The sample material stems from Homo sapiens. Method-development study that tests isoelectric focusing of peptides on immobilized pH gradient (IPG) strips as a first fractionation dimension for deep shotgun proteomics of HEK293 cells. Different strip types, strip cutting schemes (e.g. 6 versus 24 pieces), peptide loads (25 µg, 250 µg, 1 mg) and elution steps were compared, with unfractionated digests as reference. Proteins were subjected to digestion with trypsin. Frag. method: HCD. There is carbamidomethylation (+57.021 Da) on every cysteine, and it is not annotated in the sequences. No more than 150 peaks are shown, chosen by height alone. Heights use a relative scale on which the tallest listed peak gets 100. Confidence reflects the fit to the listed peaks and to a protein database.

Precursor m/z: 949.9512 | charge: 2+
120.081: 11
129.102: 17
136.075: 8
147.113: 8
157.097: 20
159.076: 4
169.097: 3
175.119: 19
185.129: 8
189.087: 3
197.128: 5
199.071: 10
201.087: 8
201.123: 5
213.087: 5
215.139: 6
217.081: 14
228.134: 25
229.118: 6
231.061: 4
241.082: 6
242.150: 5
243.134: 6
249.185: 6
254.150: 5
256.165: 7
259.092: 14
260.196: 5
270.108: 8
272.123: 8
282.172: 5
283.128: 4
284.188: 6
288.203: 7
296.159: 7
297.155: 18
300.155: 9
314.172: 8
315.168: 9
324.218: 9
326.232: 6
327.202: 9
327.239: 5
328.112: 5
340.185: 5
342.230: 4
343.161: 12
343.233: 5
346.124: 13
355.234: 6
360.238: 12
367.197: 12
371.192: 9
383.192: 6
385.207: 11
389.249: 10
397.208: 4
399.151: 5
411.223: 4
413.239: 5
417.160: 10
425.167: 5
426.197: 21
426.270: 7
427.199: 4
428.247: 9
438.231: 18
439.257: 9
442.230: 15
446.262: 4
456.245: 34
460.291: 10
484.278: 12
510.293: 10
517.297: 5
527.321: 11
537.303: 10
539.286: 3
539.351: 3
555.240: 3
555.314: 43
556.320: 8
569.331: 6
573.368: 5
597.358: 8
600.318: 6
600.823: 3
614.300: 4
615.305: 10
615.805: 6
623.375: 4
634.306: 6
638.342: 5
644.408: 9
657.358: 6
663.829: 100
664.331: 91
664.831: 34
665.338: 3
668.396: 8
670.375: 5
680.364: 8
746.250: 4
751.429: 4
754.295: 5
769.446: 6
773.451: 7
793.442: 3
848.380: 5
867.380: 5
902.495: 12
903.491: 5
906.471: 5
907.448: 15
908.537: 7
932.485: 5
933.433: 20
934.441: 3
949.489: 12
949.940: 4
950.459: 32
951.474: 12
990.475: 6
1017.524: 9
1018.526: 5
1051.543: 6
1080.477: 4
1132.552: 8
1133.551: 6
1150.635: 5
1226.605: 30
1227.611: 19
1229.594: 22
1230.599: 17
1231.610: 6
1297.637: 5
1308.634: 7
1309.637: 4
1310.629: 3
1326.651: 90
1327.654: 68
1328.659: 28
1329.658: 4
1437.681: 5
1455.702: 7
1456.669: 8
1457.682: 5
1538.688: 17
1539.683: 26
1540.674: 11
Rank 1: (carb)-LASEEPPDDEEALATIR, near certain, 99%
Elemental formula: C79H127N21O33 | Calculated monoisotopic mass: 1897.8905 Da | Intensity explained: 48% | Backbone bonds with an ion: 16 of 16 | Source protein: Ataxin-10 (ATXN10, Q9UBB4) | Protein positions: 289-305 | Taxon: Homo sapiens | Precursor neutral mass: 1897.888 Da
Identified fragments:
* 129.102 = a1
* 157.097 = b1
* 175.119 = y1
* 228.134 = b2
* 256.165 = int ALA
* 288.203 = y2
* 296.159 = int EAL-H2O
* 297.155 = b3-H2O
* 314.172 = int EAL
* 315.168 = b3
* 328.112 = int PDD
* 346.124 = int SEE
* 385.207 = int EALA
* 389.249 = y3
* 417.160 = int ASEE
* 425.167 = int PPDD
* 426.197 = b4-H2O
* 427.199 = b4-H2O isotope
* 460.291 = y4
* 555.240 = b5-H2O
* 573.368 = y5
* 615.305 = y11++
* 615.805 = y11++ isotope
* 644.408 = y6
* 663.829 = y12++
* 664.331 = y12++ isotope
* 664.831 = y12++ 2nd isotope
* 665.338 = y12++ 3rd isotope
* 773.451 = y7
* 902.495 = y8
* 903.491 = y8 isotope
* 1017.524 = y9
* 1018.526 = y9 isotope
* 1132.552 = y10
* 1133.551 = y10 isotope
* 1229.594 = y11
* 1230.599 = y11 isotope
* 1231.610 = y11 2nd isotope
* 1308.634 = y12-H2O
* 1309.637 = y12-H2O isotope
* 1310.629 = y12-H2O 2nd isotope
* 1326.651 = y12
* 1327.654 = y12 isotope
* 1328.659 = y12 2nd isotope
* 1329.658 = y12 3rd isotope
* 1437.681 = y13-H2O
* 1455.702 = y13